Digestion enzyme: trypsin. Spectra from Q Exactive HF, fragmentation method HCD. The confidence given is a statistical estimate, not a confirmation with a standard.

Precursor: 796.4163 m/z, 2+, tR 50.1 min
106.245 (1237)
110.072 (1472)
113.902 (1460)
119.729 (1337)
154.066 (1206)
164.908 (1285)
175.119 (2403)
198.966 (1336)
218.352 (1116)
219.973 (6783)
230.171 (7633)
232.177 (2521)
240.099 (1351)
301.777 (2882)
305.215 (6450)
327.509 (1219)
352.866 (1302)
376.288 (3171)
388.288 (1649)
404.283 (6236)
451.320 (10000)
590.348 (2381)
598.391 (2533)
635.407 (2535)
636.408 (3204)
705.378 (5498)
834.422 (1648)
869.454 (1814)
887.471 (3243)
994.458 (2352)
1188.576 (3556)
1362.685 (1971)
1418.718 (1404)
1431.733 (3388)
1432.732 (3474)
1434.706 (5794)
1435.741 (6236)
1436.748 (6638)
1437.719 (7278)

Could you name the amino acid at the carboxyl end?
The residue is lysine (K).

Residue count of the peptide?
The peptide has 8 residues.

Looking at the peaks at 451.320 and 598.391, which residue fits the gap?
A difference of 147.071 is observed; it matches phenylalanine (F), residue mass 147.068.

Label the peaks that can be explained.
451.320 -> y1, 598.391 -> y2, 887.471 -> y4, 1188.576 -> y7, 404.283 -> b1, 590.348 -> b3, 705.378 -> b4, 834.422 -> b5, 994.458 -> b6, 869.454 -> y4-H2O, 376.288 -> a1, 305.215 -> intact tag

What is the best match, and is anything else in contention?
[+304.2071]-VGEDEC[+57.0215]FK[+304.2071] (0.99)

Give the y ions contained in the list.
y1, y2, y4 and y7.

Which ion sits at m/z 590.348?
mz=590.348; ion=b3; description=the first 3 residues (VGE), charge 1+